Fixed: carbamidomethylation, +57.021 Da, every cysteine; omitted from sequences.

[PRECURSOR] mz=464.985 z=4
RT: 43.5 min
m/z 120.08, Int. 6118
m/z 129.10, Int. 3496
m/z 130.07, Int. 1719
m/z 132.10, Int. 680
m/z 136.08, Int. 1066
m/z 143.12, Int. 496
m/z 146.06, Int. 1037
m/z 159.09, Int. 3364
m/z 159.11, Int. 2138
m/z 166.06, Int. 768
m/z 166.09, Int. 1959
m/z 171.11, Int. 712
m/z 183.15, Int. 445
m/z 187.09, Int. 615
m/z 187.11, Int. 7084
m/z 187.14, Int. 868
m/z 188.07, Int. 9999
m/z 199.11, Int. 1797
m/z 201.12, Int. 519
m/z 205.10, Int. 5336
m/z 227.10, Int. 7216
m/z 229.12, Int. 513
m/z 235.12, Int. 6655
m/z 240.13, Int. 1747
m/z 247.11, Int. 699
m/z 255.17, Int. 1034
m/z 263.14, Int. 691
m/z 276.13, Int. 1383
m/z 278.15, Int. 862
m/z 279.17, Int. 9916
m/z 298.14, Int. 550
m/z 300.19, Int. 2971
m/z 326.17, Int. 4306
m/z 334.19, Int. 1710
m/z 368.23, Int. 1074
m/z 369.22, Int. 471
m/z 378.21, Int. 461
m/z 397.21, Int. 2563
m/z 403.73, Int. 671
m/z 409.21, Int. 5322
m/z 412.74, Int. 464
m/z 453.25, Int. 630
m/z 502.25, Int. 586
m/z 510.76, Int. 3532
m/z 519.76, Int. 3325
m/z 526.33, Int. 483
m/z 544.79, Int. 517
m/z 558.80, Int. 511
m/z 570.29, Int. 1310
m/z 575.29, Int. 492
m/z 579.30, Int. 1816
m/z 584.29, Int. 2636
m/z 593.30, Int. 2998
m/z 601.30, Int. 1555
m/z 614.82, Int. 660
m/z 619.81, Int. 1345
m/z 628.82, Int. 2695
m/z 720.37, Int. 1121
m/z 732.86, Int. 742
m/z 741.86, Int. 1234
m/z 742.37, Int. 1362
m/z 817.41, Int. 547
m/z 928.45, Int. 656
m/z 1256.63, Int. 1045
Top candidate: EKEKTHVADFAPEVAW, 90%
Calculated monoisotopic mass: 1855.9105 Da
Share of listed intensity explained: 37%
Protein: Bifunctional glutamate/proline--tRNA ligase (EPRS1, P07814)
Protein's organism: Homo sapiens
Observed mass: 1855.911 Da
Explained peaks: 120.08 [F immonium]; 159.09 [W immonium]; 187.09 [y1-H2O]; 205.10 [y1]; 240.13 [b2-H2O]; 276.13 [y2]; 298.14 [APE internal]; 326.17 [PEV internal]; 397.21 [APEV internal]; 453.25 [b8-H2O²⁺]; 510.76 [b9-H2O²⁺]; 519.76 [b9²⁺]; 584.29 [b10-H2O²⁺]; 593.30 [b10²⁺]; 601.30 [y5]; 619.81 [b11-H2O²⁺]; 628.82 [b11²⁺]; 732.86 [b13-H2O²⁺]; 741.86 [b13²⁺]; 742.37 [b13²⁺ isotope]; 1256.63 [b11]

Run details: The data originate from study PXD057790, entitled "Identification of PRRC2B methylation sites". organism=Homo sapiens. Experimental condition: strain: HEK 293T; extract: chymotrypsin digest. Enzymatic digestion was performed using chymotrypsin. Instrument = Q Exactive; fragmentation = HCD.